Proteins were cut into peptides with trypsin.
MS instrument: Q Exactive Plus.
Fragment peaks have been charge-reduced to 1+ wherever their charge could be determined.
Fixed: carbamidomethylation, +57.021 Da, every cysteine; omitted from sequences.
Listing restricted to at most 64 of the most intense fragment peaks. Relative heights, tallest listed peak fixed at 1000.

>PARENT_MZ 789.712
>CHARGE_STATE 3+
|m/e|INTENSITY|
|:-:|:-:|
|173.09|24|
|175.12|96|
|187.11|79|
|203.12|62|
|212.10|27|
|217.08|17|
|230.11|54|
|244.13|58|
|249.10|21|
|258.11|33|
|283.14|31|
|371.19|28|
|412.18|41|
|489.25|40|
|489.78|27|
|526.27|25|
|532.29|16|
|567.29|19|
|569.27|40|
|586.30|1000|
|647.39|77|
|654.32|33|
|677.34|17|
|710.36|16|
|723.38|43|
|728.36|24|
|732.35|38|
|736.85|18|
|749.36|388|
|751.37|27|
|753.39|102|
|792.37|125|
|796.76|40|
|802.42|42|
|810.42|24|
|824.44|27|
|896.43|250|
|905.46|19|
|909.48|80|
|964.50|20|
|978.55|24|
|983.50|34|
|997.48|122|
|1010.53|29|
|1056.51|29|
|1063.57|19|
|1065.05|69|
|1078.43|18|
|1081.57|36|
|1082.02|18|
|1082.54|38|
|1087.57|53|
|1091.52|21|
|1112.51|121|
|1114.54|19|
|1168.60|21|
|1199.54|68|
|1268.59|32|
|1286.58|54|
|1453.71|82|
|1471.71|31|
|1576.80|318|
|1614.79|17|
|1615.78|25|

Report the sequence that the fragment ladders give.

The precursor at m/z 789.712 with charge 3+ has a neutral mass of 2366.114 Da.

y ions: C-terminus first, starting mass water plus a proton (19.018):
y1 175.12: +156.10 = R
y? 489.25: +314.13 = a mass that would fit Q + W
y? 586.30: +97.05 = P
y? 749.36: +163.06 = Y
y? 896.43: +147.07 = F
y? 997.48: +101.05 = T
y? 1112.51: +115.03 = D
y? 1199.54: +87.03 = S
y? 1286.58: +87.04 = S
From the final y ion to the full peptide (MH+): 1080.54 = residues not identified by this step

b series from the N-terminal end, starting value H+ (1.007):
b2 187.11: +186.10 = a mass that would fit S + V
b3 244.13: +57.02 = G
b? 654.32: +410.19 = residues not identified by this step
b? 753.39: +99.07 = V
b? 810.42: +57.03 = G
b? 909.48: +99.06 = V
b? 1010.53: +101.05 = T
b? 1081.57: +71.04 = A
b? 1168.60: +87.03 = S
b? 1471.71: +303.11 = residues not identified by this step

Combined: [186.10]G[410.19]VGVTASSDTFYP[314.13]R. These steps give only the mass of each gap.

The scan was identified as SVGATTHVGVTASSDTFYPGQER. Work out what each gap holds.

SV accounts for the 186.10 gap (calc. 186.100).
ATTH accounts for the 410.19 gap (calc. 410.191).
GQE accounts for the 314.13 gap (calc. 314.123).
Whole peptide: calculated 2366.114 Da, measured 2366.114.

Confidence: 99%
Annotated peaks:
internal-AT: 173.09
y1: 175.12
b2: 187.11
internal-GAT-H2O: 212.10
internal-DT: 217.08
internal-GAT: 230.11
b3: 244.13
internal-QE: 258.11
internal-PGQ: 283.14
internal-PGQE: 412.18
y4: 489.25
b12-H2O(2+): 532.29
y5-NH3: 569.27
y5: 586.30
b7: 654.32
y6: 749.36
b8: 753.39
b9: 810.42
y7: 896.43
b10: 909.48
y8: 997.48
b11: 1010.53
b12: 1081.57
y9: 1112.51
b13: 1168.60
y10: 1199.54
y11: 1286.58
b16-H2O: 1453.71
b16: 1471.71